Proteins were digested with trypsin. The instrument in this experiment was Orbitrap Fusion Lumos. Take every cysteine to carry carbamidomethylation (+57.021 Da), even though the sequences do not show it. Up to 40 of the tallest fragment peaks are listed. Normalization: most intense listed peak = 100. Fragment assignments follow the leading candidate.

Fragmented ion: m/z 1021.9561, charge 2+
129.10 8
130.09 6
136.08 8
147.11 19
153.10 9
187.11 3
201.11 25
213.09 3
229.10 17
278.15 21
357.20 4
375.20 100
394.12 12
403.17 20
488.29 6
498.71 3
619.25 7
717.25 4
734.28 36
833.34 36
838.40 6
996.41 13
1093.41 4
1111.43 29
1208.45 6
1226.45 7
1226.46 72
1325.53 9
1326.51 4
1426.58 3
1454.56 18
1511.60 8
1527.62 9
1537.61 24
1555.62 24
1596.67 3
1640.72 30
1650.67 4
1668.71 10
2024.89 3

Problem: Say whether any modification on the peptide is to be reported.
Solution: No, nothing to report.

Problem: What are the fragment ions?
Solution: 129.10 y1-H2O, 130.09 y1-NH3, 136.08 immonium Y, 147.11 y1, 201.11 int. PM-CO, 229.10 int. PM, 278.15 y2, 357.20 y3-H2O, 375.20 y3, 394.12 int. YDD, 403.17 b3, 488.29 y4, 498.71 b8++, 619.25 b5, 717.25 b6-NH3, 734.28 b6, 833.34 b7, 996.41 b8, 1111.43 b9, 1208.45 b10-H2O, 1226.46 b10, 1325.53 b11, 1426.58 a12, 1454.56 b12, 1527.62 a13, 1537.61 b13-H2O, 1555.62 b13, 1640.72 a14, 1668.71 b14

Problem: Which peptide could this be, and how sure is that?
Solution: RMDSEDVYDDVETIPMK
How sure: near certain
Could also be: nothing close

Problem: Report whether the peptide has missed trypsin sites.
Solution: 1, after R1.

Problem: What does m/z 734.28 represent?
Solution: That peak, m/z 734.28, is b6: the first 6 residues (RMDSED), charge 1+.

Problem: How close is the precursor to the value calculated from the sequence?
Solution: The expected m/z is 1021.9559, making the error +0.2 ppm.

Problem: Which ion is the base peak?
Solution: The peak at m/z 375.20 is the ion y3, which here means the last 3 residues (PMK), charge 1+.